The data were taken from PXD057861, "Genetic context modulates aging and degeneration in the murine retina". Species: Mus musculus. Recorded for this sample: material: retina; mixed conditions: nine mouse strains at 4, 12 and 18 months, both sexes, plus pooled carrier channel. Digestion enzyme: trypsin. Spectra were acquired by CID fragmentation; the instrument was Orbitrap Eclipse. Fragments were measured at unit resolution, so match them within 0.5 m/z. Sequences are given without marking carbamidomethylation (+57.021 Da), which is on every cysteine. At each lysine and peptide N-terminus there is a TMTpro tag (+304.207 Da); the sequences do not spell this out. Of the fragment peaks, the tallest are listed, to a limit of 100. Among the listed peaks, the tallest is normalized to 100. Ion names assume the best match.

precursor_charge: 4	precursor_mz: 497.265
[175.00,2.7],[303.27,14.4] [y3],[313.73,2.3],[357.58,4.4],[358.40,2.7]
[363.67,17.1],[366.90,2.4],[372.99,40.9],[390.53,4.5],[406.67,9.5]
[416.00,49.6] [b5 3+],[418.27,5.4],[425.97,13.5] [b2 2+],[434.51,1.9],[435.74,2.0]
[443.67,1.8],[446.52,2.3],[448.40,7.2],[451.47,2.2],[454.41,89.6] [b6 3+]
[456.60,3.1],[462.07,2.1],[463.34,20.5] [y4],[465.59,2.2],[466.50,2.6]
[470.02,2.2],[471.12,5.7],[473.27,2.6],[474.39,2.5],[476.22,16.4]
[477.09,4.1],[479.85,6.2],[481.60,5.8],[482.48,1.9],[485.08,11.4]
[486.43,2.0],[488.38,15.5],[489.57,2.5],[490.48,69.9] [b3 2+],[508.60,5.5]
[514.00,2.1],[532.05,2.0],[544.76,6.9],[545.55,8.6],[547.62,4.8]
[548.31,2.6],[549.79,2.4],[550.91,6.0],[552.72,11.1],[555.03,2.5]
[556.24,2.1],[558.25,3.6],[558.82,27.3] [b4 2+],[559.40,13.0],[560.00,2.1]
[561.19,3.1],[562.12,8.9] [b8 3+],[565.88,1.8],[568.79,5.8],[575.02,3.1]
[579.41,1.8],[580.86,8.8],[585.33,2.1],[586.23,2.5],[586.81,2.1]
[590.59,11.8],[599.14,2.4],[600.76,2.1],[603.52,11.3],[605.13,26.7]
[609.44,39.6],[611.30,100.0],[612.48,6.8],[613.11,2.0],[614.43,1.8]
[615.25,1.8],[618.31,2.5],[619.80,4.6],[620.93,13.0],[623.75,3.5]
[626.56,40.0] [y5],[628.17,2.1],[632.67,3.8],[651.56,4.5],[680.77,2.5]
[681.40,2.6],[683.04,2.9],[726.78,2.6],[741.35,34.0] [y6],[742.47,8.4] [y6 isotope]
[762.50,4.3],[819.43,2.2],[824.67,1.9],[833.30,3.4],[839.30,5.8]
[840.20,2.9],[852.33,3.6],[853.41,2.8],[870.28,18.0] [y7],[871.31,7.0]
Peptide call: LKEHEDYCGAR
P(correct): 0.99
Also possible: n/a
PTMs: only the fixed ones
Elemental formula: C73[13C]14H138N20[15N]4O26S
Calculated monoisotopic mass: 1985.0286 Da
Explained intensity: 40%
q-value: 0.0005
From protein: TRAF-type zinc finger domain-containing protein 1 (Trafd1, Q3UDK1)
Residues: 102-112